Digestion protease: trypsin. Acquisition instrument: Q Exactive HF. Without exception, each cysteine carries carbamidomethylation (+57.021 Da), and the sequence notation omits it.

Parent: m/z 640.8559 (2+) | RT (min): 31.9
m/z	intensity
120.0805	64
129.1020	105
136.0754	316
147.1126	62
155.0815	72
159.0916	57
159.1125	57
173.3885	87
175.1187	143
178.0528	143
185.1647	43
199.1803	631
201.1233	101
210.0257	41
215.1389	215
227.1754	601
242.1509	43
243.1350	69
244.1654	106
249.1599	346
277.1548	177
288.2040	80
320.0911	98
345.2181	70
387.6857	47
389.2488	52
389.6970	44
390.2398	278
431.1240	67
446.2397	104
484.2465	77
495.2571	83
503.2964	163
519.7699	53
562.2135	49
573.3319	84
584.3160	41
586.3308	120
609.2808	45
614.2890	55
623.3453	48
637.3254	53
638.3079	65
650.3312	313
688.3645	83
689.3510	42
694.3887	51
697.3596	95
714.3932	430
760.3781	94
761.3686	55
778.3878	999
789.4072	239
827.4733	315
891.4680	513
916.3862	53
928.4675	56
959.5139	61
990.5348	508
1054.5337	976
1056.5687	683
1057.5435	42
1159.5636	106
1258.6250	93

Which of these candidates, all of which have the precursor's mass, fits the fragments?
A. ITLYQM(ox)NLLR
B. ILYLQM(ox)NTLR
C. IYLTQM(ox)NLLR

Candidate B. Compare the matched b and y ions: 4 for A, 13 for B and 7 for C.

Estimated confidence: 99%
Assigned peaks:
ion	m/z
Y immonium	136.0754
y1+	175.1187
a2+	199.1803
internal TL	215.1389
b2+	227.1754
internal LQ	242.1509
internal LY-CO	249.1599
internal LY	277.1548
y2+	288.2040
y3+	389.2488
y6++	389.6970
b3+	390.2398
y7++	446.2397
y4+	503.2964
y9++	584.3160
y5-CH4SO+	586.3308
y5+	650.3312
y6-CH4SO+	714.3932
y6-H2O+	760.3781
y6-NH3+	761.3686
y6+	778.3878
y7-CH4SO+	827.4733
y7+	891.4680
y8-CH4SO+	990.5348
y8+	1054.5337